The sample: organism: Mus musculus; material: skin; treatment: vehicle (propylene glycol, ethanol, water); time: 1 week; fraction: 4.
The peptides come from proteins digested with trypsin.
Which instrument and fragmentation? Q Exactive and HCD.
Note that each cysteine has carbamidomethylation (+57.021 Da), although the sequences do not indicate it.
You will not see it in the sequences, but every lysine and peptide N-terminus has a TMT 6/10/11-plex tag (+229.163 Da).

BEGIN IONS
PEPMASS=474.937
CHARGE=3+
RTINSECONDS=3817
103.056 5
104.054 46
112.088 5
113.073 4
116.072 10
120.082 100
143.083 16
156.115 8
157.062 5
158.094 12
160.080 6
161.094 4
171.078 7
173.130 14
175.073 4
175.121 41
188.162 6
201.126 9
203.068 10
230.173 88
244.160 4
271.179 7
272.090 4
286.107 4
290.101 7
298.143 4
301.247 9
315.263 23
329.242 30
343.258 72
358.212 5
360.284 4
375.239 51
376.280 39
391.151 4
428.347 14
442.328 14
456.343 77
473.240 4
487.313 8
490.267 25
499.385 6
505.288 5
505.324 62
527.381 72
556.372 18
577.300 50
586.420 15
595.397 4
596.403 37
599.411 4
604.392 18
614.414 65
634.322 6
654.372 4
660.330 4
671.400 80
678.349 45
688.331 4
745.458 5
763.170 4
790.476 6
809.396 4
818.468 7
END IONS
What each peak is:
- imm(M), 104.05
- imm(R-NH3), 112.09
- y1-NH3, 158.09
- SL-CO internal, 173.13
- SD-CO internal, 175.07
- y1, 175.12
- SL internal, 201.13
- SD internal, 203.07
- tag ion, 230.17
- y2-NH3, 271.18
- SDS-H2O internal, 272.09
- SDS internal, 290.10
- a1, 315.26
- b1, 343.26
- y3-NH3, 358.21
- y3, 375.24
- TSDS internal, 391.15
- a2, 428.35
- b2, 456.34
- y4-NH3, 473.24
- y4, 490.27
- a3, 499.39
- b3, 527.38
- y5, 577.30
- a4, 586.42
- b4-H2O, 596.40
- b4, 614.41
- y6, 678.35
- b5, 745.46
- y7, 809.40
Best candidate: LIASMTSDSLR (prob. 99%)
Modifications: only the fixed ones; Intensity explained: 62%; Bonds covered: 9 of 10; From protein: Coagulation factor XIII A chain (F13a1, Q8BH61); Protein positions: 706-716; Observed mass: 1421.789 Da; Order not fixed by the main ion series: S9-L10
Further peaks fit a co-eluting peptide: VINDFVEK, 3+, precursor 474.62. Ions: y1 376.28, b2 442.33, y2 505.32, b3 556.37, y3 604.39, b4 671.40, b5 818.47